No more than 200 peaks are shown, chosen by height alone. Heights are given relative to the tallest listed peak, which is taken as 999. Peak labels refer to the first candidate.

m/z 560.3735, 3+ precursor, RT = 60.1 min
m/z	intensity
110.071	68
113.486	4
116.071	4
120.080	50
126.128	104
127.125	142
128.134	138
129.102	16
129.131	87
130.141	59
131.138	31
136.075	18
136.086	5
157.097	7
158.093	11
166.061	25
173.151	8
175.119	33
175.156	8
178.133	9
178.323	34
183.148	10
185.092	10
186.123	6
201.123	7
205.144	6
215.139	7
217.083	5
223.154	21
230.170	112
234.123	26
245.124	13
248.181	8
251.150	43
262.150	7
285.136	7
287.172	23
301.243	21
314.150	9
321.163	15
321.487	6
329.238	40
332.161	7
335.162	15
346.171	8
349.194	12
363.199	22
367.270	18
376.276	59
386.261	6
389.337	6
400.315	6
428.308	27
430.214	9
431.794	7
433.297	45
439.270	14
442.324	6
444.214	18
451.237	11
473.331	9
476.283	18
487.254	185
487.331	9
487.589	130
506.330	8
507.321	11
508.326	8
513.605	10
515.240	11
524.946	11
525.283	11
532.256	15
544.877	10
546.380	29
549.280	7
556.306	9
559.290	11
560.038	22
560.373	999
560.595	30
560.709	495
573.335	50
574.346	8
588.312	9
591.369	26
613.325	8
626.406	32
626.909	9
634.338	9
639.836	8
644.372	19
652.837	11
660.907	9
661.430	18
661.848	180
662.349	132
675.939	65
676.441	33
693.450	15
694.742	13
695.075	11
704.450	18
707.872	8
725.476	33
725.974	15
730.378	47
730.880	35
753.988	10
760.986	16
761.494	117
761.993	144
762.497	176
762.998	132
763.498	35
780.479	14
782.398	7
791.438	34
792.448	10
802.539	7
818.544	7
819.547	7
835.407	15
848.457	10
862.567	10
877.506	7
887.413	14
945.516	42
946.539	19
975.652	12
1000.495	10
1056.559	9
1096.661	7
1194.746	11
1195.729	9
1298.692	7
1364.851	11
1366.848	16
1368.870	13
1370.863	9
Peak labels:
376.276: y1 +K[TMT6plex]
367.270: y2²⁺ +K[TMT6plex]
862.567: y3 +E
431.794: y3²⁺
975.652: y4 +L
544.877: y5²⁺ +I
626.406: y6²⁺ +Y
675.939: y7²⁺ +V
329.238: b1 +[TMT6plex]-V
428.308: b2 +V
591.369: b3 +Y
704.450: b4 +I
301.243: a1
400.315: a2
560.373: prec³⁺
136.075: Imm-Y
230.170: intact tag
126.128: tag reporter
127.125: tag reporter
128.134: tag reporter
129.131: tag reporter
130.141: tag reporter
131.138: tag reporter
560.709: prec³⁺ M+1
626.909: y6²⁺ M+1
676.441: y7²⁺ M+1
Shortlist:
* [TMT6plex]-VVYILEK[TMT6plex]K[TMT6plex]: high
Molecular formula: C72[13C]12H142N13[15N]3O18 | Calculated monoisotopic mass: 1678.1002 Da | Mass error: -0.9 ppm | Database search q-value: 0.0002 | Protein: DIS3-like exonuclease 2 (DIS3L2, Q8IYB7) | Protein's organism: Homo sapiens | Residues whose order the peaks leave open: none

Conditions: The sample material stems from Homo sapiens. Sample details: material: cultured cells. Protease for the digest: trypsin. Fragmentation was carried out by HCD, with Orbitrap Fusion Lumos as the instrument.